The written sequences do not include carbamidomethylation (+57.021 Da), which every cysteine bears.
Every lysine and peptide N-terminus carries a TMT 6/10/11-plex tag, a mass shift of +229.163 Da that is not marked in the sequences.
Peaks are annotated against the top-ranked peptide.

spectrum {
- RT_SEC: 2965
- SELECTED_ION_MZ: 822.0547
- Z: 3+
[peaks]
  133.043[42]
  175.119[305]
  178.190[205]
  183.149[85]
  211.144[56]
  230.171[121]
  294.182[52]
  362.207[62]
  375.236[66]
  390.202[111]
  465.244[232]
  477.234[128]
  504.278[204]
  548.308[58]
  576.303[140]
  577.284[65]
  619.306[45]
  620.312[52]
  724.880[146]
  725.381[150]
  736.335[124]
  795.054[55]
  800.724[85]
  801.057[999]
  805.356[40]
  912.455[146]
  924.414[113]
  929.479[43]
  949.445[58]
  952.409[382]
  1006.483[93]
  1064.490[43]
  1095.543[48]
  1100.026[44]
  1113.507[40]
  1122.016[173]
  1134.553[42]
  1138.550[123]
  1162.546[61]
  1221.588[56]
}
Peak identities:
  133.043 imm. C(cam)
  175.119 y1
  183.149 internal-PI-28
  211.144 internal-PI
  230.171 cleaved tag
  362.207 a1
  375.236 y3
  390.202 b1
  465.244 y8(2+)
  477.234 b2
  504.278 y4
  548.308 a3
  576.303 b3
  619.306 y5
  736.335 b4
  800.724 parent-64(3+)
  805.356 b5-18
  912.455 y8-17
  924.414 a6
  929.479 y8
  952.409 b6
  1134.553 a8
  1138.550 y10-17
  1162.546 b8
Proposed peptides:
* CSVCSEPIM[+15.9949]PEPGRDETVR: confident, 99%
Chemical formula: C97[13C]4H167N28[15N]O36S3; Theoretical neutral mass: 2463.1395 Da; Error: +1.1 ppm; Bonds covered: 11 of 18; Precursor neutral mass: 2463.142 Da; Order not fixed by the main ion series: S5-E6, P7-I8, M9-E11, P12-R14, T17-V18

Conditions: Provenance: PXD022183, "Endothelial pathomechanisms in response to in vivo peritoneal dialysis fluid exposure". The sample derives from Homo sapiens. The digestion used trypsin. Acquisition details: instrument Q Exactive, fragmentation HCD.